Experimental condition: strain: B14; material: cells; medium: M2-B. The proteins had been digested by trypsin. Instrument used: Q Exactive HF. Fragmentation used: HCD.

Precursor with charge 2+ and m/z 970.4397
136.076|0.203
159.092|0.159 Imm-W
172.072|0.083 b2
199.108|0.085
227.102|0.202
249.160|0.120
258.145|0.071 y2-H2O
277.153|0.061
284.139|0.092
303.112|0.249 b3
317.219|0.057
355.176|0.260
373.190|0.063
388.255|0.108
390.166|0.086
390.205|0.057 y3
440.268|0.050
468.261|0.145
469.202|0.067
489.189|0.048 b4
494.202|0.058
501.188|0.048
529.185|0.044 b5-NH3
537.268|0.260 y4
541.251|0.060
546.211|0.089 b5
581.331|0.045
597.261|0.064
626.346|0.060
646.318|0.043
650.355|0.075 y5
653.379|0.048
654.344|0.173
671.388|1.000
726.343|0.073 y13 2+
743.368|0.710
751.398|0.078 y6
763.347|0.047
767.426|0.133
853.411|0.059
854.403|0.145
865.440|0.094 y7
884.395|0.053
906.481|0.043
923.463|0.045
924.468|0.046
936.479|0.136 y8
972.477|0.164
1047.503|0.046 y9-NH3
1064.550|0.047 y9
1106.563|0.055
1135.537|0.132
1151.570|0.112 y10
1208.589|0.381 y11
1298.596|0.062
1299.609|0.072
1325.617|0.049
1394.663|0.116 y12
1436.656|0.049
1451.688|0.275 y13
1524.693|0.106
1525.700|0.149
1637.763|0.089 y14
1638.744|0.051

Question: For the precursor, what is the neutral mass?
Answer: Applying (m/z − 1.00728) × 2 yields 1938.865 Da.

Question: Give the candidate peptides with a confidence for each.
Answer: NGMWGWGSQANTIFNEK
How sure: very high

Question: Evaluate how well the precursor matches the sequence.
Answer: theoretical_mz=970.4414; error=-1.8 ppm.

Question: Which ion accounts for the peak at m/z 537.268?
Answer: The signal at m/z 537.268 is annotated y4: the last 4 residues (FNEK), charge 1+.

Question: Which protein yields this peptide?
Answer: Lipolytic enzyme, G-D-S-L family (PBR_1745, D8DYC4), residues 322 to 338.

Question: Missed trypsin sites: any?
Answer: No site was missed.